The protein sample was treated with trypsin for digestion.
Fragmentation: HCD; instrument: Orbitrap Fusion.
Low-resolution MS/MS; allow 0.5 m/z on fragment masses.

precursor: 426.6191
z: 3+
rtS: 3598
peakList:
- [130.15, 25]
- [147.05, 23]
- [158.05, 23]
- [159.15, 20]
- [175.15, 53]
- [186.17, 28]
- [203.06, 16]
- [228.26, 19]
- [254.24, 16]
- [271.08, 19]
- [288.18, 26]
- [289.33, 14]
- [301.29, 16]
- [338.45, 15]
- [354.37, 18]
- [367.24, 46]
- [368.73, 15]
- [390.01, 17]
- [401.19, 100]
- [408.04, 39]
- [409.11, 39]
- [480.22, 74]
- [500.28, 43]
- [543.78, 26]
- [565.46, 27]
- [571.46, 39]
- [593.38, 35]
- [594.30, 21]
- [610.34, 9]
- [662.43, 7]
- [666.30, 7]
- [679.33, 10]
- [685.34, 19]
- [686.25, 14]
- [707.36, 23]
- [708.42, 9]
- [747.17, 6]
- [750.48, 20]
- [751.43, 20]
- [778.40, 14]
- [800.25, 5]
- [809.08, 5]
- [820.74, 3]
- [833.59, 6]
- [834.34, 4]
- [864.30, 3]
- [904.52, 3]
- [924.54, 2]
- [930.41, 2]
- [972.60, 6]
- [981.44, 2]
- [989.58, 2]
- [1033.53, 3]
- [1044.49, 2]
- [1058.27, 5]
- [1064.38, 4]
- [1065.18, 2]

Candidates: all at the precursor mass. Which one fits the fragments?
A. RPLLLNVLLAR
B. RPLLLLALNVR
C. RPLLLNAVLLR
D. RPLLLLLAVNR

RPLLLNAVLLR, candidate C. The number of matched b and y ions is 9 for A, 6 for B, 14 for C and 8 for D.

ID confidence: 0.99
Identified fragments: y1-17 158.05, y1 175.15, b2 254.24, y2-17 271.08, y2 288.18, b6^2 354.37, b3 367.24, b7^2 390.01, y3 401.19, b4 480.22, y4 500.28, b10-17^2 or b10-18^2 543.78, y5 571.46, b5 593.38, y6 685.34, b6 707.36, b6 isotope 708.42, b7 778.40, b9-18 972.60